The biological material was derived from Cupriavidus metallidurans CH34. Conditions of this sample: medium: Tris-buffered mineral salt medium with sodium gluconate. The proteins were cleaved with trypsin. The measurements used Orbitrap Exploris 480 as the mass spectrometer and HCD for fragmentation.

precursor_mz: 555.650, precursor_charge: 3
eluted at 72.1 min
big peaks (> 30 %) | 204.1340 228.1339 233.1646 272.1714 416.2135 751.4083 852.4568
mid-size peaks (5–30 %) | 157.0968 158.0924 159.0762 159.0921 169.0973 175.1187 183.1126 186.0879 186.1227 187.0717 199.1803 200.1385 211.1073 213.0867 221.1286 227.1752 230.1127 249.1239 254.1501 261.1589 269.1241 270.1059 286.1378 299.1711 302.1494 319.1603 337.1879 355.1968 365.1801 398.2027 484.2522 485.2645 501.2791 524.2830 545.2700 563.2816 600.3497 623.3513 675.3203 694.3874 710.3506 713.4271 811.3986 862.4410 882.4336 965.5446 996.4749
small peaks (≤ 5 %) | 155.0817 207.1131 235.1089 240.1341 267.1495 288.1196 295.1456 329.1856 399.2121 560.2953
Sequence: LLGLAK[Carbamidomethyl]EISAQPDPR - unlikely, 20%; [Carbamidomethyl]-LLGLAKEISAQPDPR - unlikely, 10%; another sequence or form - likely, 70%
Neutral mass: 1663.928 Da
Assignments (top candidate):
y1-NH3 158.0924
y1 175.1187
a2 199.1803
b2 227.1752
y2 272.1714
y4 484.2522